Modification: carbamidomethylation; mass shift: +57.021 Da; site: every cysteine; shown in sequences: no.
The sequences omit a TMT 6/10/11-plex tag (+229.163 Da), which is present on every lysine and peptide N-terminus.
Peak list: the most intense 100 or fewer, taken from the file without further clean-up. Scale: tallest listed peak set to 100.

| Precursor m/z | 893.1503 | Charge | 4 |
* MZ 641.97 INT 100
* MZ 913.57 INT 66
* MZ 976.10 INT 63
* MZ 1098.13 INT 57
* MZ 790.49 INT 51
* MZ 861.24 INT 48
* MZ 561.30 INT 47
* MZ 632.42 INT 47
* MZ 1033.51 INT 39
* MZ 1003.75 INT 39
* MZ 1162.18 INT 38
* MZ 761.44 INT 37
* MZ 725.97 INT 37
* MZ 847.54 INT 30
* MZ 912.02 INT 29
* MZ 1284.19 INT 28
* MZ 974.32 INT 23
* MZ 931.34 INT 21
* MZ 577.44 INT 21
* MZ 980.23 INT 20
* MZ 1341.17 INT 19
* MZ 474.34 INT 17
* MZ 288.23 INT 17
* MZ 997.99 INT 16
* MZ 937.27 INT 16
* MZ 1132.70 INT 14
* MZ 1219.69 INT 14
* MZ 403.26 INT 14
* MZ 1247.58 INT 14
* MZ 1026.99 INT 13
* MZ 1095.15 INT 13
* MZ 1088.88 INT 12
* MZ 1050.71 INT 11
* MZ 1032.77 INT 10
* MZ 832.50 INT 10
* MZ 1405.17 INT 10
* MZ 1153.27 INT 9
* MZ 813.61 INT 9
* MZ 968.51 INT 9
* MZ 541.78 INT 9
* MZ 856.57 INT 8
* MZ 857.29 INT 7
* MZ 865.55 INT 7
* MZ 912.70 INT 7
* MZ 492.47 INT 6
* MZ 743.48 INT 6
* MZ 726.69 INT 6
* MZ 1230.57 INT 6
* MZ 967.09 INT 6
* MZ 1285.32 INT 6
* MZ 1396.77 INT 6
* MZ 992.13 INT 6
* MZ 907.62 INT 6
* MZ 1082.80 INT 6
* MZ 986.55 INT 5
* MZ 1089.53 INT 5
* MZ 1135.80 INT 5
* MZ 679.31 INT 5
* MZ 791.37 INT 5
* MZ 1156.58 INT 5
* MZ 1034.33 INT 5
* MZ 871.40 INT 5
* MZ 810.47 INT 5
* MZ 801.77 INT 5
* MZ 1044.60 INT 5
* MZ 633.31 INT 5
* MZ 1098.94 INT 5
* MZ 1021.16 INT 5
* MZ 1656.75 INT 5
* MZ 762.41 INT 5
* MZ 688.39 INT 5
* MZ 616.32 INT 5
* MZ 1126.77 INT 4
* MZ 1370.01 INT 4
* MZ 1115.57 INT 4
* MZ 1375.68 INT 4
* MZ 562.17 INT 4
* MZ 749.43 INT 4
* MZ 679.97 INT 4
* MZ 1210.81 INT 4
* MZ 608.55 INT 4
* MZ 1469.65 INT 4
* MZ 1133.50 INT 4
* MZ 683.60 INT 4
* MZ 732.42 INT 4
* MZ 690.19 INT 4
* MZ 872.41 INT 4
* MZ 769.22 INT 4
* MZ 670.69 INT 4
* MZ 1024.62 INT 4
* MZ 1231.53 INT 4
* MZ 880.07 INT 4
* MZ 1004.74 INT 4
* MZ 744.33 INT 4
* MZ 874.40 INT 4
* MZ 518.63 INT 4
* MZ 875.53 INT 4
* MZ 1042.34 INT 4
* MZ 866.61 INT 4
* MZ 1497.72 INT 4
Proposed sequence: TAMS[Formyl]TPHVAEPAENEQDEQDENGAEASADLR
Chance of being right: 35%
Next best: TAMST[Formyl]PHVAEPAENEQDEQDENGAEASADLR (confidence 25%); T[Formyl]AMSTPHVAEPAENEQDEQDENGAEASADLR (confidence 25%)
Precursor neutral mass: 3568.572 Da
Interpreted peaks, taking the likeliest candidate: 288.23 y2, 403.26 y3, 474.34 y4, 541.78 b8++, 561.30 y5, 562.17 y5 isotope, 577.44 b9++, 632.42 y6, 633.31 y6 isotope, 641.97 b10++, 688.39 y13++, 725.97 b12++, 743.48 y7-H2O, 744.33 y7-H2O isotope, 749.43 b5, 761.44 y7, 762.41 y7 isotope, 790.49 b13++, 810.47 y15++, 832.50 y8, 847.54 b14++, 874.40 y16++, 912.02 b15++, 976.10 b16++, 986.55 y10-NH3, 1033.51 b17++, 1098.13 b18++, 1115.57 y11-NH3, 1132.70 y11, 1133.50 y11 isotope, 1153.27 b19-H2O++, 1162.18 b19++, 1219.69 b20++, 1230.57 y12-NH3, 1231.53 y12-NH3 isotope, 1247.58 y12, 1284.19 b21++, 1341.17 b22++, 1375.68 y13, 1405.17 b24++, 1469.65 b25++

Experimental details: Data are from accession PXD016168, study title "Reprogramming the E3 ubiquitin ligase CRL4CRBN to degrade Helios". The analysed material came from Homo sapiens. Sample conditions: run type: fraction series; strain: Jurkat; material: cells; health: T-cell acute lymphoblastic leukemia cell line; time: 4 hours; tmt channels: vehicle (DMSO) x3, ALV1 1 µM, ALV2 1 µM; fraction: 21. Proteins were digested with trypsin. Instrument: Orbitrap Fusion Lumos, CID. Fragment tolerance: 0.5 m/z.